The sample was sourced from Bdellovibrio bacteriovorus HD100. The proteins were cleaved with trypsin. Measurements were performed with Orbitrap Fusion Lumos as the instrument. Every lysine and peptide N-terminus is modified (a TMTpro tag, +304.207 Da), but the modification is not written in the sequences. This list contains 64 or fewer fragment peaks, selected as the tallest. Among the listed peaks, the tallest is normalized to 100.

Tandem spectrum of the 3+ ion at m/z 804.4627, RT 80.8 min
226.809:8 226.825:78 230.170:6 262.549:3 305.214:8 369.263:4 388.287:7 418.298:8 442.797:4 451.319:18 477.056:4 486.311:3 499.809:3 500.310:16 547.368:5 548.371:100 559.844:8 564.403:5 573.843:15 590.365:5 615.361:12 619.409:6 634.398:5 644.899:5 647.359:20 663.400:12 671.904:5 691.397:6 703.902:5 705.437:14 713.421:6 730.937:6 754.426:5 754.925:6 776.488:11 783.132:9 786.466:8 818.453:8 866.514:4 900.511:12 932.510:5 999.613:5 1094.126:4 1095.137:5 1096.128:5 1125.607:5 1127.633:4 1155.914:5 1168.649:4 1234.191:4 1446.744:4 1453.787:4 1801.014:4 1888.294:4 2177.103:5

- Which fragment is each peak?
  y2 = 548.371; b5^2+ = 647.359; y1 = 451.319; b3^2+ = 500.310; b4^2+ = 573.843; y3 = 663.400; y4 = 776.488; prec-CH4SO^3+ = 783.132; y7^2+ = 559.844; tag ion = 305.214; b8^2+ = 818.453; b7^2+ M+1 = 754.925; b6^2+ = 703.902; b7^2+ = 754.426; b3 = 999.613; b10^2+ = 932.510; b1^2+ = 369.263; b2^2+ = 442.797

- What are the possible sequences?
  KFDFM[+15.9949]ITQLDPK
P(correct): 99%
Other contenders: none close

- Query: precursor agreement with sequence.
  The deviation from the calculated m/z of 804.4657 is -3.7 ppm.

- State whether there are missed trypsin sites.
  Missed cleavage count: 1; located after K1.

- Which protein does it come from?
  30S ribosomal protein S1 (B9G79_12765, A0A1Z3NA98), residues 165 to 176.

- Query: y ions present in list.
  y1, y2, y3, y4 and y7.